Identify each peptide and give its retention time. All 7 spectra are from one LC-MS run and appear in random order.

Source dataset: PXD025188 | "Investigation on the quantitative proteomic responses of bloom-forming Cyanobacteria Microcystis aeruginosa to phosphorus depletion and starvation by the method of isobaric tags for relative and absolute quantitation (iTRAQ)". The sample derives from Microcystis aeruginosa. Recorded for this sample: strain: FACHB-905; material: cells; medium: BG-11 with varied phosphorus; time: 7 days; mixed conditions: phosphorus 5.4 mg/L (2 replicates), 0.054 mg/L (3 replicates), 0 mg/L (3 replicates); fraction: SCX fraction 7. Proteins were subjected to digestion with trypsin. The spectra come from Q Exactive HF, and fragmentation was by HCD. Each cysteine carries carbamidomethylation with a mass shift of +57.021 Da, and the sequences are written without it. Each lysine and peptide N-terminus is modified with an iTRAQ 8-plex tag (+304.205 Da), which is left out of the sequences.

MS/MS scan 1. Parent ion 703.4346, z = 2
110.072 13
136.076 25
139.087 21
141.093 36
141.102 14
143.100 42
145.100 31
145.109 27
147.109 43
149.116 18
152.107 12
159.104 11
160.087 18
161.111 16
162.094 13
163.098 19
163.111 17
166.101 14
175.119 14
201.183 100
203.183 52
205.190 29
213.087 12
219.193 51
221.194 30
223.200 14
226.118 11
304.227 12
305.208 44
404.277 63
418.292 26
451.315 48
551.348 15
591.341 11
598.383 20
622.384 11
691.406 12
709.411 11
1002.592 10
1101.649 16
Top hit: VFASVFK, confident
Assignments:
451.32 → y1
598.38 → y2
1002.59 → y6
404.28 → b1
551.35 → b2
622.38 → b3
709.41 → b4
691.41 → b4-H2O
RT: 38.5 min

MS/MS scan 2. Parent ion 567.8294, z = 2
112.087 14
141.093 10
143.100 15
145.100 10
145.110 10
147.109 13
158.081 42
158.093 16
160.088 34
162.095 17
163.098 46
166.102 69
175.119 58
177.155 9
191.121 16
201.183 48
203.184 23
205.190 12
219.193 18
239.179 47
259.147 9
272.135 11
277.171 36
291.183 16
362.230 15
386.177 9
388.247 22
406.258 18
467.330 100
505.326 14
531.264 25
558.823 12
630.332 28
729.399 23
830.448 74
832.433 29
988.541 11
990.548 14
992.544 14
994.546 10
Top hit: TVVGANNR, confident
Assignments:
175.12 → y1
531.26 → y5
630.33 → y6
729.40 → y7
406.26 → b1
505.33 → b2
158.09 → y1-NH3
272.14 → y2-NH3
386.18 → y3-NH3
558.82 → prec-H2O++
112.09 → imm. R-NH3
RT: 12.6 min

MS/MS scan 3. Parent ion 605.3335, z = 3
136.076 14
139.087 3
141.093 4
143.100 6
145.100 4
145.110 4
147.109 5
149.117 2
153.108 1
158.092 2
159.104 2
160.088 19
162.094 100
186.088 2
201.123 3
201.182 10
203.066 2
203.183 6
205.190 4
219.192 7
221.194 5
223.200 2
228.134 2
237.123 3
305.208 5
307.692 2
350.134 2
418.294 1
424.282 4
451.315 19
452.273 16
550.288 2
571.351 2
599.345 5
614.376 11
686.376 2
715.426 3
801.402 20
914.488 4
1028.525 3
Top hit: FFSDLNATYK, confident
Assignments:
451.32 → y1
614.38 → y2
307.69 → y2++
715.43 → y3
452.27 → b1
599.35 → b2
686.38 → b3
801.40 → b4
914.49 → b5
1028.53 → b6
424.28 → a1
571.35 → a2
350.13 → internal FSD
136.08 → imm. Y
305.21 → whole tag
RT: 38.1 min

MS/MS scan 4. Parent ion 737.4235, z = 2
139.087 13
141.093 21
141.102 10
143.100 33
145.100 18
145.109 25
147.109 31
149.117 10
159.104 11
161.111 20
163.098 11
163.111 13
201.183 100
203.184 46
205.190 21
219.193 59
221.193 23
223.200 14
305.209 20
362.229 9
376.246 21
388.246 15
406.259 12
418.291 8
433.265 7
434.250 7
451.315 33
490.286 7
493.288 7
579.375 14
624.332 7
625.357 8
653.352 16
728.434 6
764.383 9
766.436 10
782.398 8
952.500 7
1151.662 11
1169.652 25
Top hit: TSMGTLGAK, fairly confident
Assignments:
451.32 → y1
579.38 → y3
406.26 → b1
493.29 → b2
624.33 → b3
782.40 → b5
952.50 → b7
388.25 → y5-H2O++
764.38 → b5-H2O
305.21 → whole tag
RT: 19.9 min

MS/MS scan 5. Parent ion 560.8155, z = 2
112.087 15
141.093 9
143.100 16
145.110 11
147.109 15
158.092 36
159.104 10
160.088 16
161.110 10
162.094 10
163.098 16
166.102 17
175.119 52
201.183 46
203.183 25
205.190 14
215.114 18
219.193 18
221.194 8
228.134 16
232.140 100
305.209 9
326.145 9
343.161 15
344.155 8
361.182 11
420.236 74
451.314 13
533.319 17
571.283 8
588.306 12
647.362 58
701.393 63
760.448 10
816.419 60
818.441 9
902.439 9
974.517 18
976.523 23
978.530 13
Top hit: DLNIEGR, confident
Assignments:
175.12 → y1
232.14 → y2
361.18 → y3
588.31 → y5
701.39 → y6
420.24 → b1
533.32 → b2
647.36 → b3
760.45 → b4
158.09 → y1-NH3
215.11 → y2-NH3
344.16 → y3-NH3
571.28 → y5-NH3
228.13 → internal LN
112.09 → imm. R-NH3
RT: 19.6 min

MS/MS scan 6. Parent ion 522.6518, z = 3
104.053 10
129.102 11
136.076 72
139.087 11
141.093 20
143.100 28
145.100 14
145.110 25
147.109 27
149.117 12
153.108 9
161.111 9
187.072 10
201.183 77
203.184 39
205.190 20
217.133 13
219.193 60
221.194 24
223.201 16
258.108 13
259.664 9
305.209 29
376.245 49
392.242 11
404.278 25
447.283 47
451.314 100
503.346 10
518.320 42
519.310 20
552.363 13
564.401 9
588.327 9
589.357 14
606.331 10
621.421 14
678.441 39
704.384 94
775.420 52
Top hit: AAAADAIGGLK, confident
Assignments:
451.31 → y1
564.40 → y2
621.42 → y3
678.44 → y4
376.25 → b1
447.28 → b2
518.32 → b3
589.36 → b4
704.38 → b5
775.42 → b6
187.07 → internal AD
258.11 → internal AAD
305.21 → whole tag
RT: 26.0 min

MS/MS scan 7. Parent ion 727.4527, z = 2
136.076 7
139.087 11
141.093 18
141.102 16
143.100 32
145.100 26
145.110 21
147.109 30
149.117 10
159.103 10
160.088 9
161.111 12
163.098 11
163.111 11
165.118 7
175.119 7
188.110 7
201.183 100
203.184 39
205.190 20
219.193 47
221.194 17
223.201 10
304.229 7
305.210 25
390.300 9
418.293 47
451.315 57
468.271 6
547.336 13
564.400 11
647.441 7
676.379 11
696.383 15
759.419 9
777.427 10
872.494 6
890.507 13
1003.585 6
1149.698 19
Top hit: LTEELLK, fairly confident; else LETELLK, doubtful
Two adjacent residues could be the other way round.
Assignments (first sequence):
451.32 → y1
564.40 → y2
418.29 → b1
777.43 → b4
890.51 → b5
1003.59 → b6
759.42 → b4-H2O
872.49 → b5-H2O
390.30 → a1
305.21 → whole tag
RT: 31.4 min